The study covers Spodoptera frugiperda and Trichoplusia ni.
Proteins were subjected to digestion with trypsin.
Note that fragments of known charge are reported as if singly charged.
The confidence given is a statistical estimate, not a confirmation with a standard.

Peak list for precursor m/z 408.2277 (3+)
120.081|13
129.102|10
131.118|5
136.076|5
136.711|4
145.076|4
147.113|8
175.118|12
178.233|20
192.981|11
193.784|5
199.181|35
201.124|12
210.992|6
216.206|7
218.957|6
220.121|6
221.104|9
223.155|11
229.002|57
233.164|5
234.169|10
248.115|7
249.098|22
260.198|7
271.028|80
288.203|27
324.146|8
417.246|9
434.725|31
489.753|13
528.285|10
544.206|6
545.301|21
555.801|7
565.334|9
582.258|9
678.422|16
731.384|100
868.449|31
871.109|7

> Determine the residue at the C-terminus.
Arginine, written R.

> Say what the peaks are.
175.12  y1 +R
288.20  y2 +L
417.25  y3 +E
545.30  y4 +Q
731.38  y5 +W
868.45  y6 +H
434.73  y6^2
489.75  y7-H2O^2
199.18  a2
324.15  int(HW)

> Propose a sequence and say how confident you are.
LLQHWQELR
Conf.: 99%

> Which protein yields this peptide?
Amyloid protein-binding protein 2 (LOC113501988, A0A7E5WEL4, Trichoplusia ni), residues 604 to 612; the same sequence is also encoded elsewhere (other genes: 1).

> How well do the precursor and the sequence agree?
The expected m/z is 408.2279, making the error -0.5 ppm.

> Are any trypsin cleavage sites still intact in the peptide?
It has none.

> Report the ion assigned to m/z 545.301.
Identity of m/z 545.301: y4 - the last 4 residues (QELR), charge 1+.